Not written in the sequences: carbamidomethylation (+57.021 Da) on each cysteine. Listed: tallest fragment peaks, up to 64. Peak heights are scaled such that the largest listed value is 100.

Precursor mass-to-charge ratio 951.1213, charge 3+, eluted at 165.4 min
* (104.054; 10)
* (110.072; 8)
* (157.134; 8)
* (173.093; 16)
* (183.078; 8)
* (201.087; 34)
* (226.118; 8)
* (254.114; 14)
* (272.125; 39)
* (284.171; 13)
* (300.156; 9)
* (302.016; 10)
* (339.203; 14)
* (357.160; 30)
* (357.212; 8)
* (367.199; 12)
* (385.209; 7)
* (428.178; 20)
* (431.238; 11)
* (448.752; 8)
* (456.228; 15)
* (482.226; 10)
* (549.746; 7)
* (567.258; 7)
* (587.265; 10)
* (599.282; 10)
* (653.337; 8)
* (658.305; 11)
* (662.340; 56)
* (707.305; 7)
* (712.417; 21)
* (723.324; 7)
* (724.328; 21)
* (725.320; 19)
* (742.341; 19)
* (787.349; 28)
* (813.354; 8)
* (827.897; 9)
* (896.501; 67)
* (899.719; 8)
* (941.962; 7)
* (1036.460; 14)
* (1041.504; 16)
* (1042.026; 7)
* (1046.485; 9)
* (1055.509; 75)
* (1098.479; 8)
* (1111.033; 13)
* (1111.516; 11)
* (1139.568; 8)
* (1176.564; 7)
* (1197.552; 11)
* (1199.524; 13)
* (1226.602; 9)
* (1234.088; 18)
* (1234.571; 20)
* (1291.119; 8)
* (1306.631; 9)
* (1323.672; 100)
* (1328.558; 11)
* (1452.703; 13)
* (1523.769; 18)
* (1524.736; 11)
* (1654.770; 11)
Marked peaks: y2 +HK 284.171, y3 +F 431.238, y6 +PAL 712.417, y8 +PS 896.501, y8^2+ 448.752, y10 +NE 1139.568, y11 +S 1226.602, y12 +P 1323.672, y12^2+ 662.340, y13 +E 1452.703, y14 +A 1523.769, y15 +M 1654.770, y15^2+ 827.897, y19^2+ 1055.509, y21^2+ +NQ 1176.564, y22^2+ +N(+0.98) 1234.088, b2 +EA 201.087, b3 +A 272.125, b4 +L 385.209, b7 +N(+0.98)NQ 742.341, b10 +PMQ 1098.479, b11 +V 1197.552, y12-NH3 1306.631, y12-H2O^2+ 653.337, y19-H2O^2+ 1046.485, y20-NH3^2+ 1111.033, b2-H2O 183.078, b3-H2O 254.114, b4-H2O 367.199, b5-H2O 482.226, b7-H2O 724.328, b7-NH3 725.320, a2 173.093, a4 357.212, int(QP) 226.118, int(ALN(+0.98)) 300.156, int(QPM) 357.160, int(EPSN) 428.178, int(PMQV) 456.228, int(PMQVM) 587.265, int(PMQVMA) 658.305, Imm-M 104.054, Imm-H 110.072
Suggested sequence: EAALN(+0.98)NQPMQVMAEPSNEPSPALFHK - strong, 95%
Modified residues: deamidation on N5
Theoretical neutral mass: 2850.3317 Da
Precursor error: +3.6 ppm
Matched intensity: 78%
Backbone bonds with an ion: 16 of 25
Source protein: Histone-lysine N-methyltransferase SMYD1 (SMYD1, Q8NB12)
Organism: Homo sapiens

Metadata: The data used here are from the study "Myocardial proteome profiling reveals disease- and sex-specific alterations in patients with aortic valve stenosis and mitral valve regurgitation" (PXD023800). Origin (species): Homo sapiens. The enzyme used for digestion was trypsin. Note that fragmentation was by HCD.